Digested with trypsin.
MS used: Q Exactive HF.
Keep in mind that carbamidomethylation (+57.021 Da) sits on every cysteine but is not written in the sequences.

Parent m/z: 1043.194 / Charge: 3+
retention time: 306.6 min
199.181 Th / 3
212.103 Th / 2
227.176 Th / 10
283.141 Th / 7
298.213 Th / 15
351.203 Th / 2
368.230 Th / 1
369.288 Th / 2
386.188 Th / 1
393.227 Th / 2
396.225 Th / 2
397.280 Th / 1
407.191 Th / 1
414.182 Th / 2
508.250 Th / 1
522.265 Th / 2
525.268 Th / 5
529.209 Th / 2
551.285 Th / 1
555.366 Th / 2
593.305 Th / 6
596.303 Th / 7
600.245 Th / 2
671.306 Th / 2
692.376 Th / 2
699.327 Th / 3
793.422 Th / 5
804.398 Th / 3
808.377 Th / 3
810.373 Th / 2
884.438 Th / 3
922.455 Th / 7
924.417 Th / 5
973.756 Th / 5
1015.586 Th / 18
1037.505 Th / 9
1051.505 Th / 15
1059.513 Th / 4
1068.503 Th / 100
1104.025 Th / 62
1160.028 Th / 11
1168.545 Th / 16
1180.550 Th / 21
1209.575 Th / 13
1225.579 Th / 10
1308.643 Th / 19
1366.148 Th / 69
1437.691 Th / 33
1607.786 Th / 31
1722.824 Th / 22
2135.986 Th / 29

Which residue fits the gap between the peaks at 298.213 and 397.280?
The interval measures 99.067 and matches valine (V), residue mass 99.068.

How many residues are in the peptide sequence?
Residue count: 29.

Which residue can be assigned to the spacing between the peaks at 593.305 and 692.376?
They sit 99.071 apart, and that matches valine (V) (residue mass 99.068).

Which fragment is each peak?
a2 199.18
internal PN 212.10
b2 227.18
internal PNA 283.14
b3 298.21
a4 369.29
y3 393.23
internal PNAL 396.23
b4 397.28
internal PCGV 414.18
y4 522.27
internal PNALE 525.27
internal PCGVD 529.21
y5 593.31
internal PNALEA 596.30
internal PCGVDA 600.25
y6 692.38
y7 793.42
y14^2+ 804.40
y8 922.46
parent-17^3+ 1037.51
y9 1051.51
y19^2+ 1068.50
y20^2+ 1104.03
y21-17^2+ 1160.03
y21^2+ 1168.55
y10 1180.55
y11 1308.64
y25^2+ 1366.15
y12 1437.69
y14 1607.79
y15 1722.82
y19 2135.99

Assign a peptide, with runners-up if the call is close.
1. LLAVPNALEAPCGVDAVEKEEETVAEAFR, 0.99